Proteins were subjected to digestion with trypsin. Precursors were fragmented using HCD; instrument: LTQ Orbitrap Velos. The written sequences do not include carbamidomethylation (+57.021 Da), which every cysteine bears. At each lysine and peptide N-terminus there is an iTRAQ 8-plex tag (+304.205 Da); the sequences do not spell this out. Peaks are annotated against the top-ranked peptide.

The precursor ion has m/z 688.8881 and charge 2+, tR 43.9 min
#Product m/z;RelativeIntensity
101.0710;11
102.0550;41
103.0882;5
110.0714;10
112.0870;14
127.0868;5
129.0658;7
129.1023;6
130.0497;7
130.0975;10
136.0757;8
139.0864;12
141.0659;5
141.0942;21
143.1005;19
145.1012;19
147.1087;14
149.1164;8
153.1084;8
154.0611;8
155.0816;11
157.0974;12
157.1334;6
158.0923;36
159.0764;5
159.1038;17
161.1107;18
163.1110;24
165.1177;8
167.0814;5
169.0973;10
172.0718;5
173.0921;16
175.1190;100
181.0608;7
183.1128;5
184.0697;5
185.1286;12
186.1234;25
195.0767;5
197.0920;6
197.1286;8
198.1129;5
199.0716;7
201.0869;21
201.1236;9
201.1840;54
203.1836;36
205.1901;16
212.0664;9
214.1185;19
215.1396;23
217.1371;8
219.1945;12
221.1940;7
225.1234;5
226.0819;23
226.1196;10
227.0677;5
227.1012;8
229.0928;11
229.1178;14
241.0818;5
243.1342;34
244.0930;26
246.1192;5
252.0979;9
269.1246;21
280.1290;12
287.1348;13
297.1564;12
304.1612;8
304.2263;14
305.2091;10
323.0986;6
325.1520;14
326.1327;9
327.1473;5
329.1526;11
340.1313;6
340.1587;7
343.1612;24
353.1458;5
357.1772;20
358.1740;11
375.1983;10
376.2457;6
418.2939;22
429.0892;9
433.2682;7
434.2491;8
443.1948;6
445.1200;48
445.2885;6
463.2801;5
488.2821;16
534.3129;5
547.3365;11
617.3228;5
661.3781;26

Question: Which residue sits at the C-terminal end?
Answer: Arginine [R].

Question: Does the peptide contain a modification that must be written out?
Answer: No, nothing to report.

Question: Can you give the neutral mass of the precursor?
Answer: 1375.762 Da, found by subtracting 1.00728 from the m/z and multiplying the difference by 2.

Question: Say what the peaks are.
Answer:
ion	m/z
y1	175.1190
Imm-E	102.0550
y1-NH3	158.0923
b3	661.3781
internal-ENV	343.1612
b1	418.2939
y4	488.2821
Imm-R-NH3	112.0870
internal-ENV-H2O	325.1520
y2-NH3	287.1348
b2	547.3365
y3-NH3	358.1740
tag ion	305.2091
y3	375.1983
y2	304.1612
y5	617.3228

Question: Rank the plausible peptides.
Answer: LENVELAER, 0.99

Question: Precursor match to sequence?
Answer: Compared with the calculated m/z (688.8880), the error amounts to +0.2 ppm.

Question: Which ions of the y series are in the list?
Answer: y1, y2, y3, y4 and y5.